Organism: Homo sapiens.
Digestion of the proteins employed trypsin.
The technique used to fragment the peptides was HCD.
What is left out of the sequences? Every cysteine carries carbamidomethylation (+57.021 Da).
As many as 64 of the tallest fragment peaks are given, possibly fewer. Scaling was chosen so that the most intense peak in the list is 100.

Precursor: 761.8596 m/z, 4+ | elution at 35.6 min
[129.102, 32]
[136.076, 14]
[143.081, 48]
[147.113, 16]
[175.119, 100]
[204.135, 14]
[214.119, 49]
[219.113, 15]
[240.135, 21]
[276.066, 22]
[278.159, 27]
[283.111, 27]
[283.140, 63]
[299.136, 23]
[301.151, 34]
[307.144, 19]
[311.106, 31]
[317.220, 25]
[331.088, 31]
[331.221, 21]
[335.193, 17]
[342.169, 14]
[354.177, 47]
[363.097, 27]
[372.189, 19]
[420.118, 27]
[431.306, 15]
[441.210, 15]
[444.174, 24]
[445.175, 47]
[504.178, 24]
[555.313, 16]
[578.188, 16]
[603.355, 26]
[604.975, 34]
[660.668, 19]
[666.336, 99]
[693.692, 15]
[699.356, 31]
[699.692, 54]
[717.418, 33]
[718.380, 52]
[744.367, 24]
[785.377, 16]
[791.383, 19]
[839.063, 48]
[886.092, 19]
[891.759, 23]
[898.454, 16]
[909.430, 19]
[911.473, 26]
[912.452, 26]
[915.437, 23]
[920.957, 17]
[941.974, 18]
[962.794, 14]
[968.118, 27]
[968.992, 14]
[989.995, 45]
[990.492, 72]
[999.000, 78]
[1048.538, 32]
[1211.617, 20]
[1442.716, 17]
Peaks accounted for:
175.119,y1
331.221,y2
555.313,y4
278.159,y4²⁺
604.975,y15³⁺
999.000,y17²⁺
666.336,y17³⁺
1048.538,y18²⁺
699.356,y18³⁺
839.063,y22³⁺
891.759,y24³⁺
915.437,y25³⁺
968.118,y27³⁺
143.081,b1
214.119,b2
301.151,b3
372.189,b4
990.492,y8-NH3
898.454,y15-NH3²⁺
989.995,y17-H2O²⁺
283.140,b3-H2O
354.177,b4-H2O
441.210,b5-H2O
276.066,int CD
363.097,int SCD
420.118,int GSCD
699.692,y18³⁺ 13C
Sequence: (+43.01)-VASASAGSCDVPSPFNHRPGSHLDSHRR 90%
Formula: C125H194N46O42S
Precursor mass error: -2.8 ppm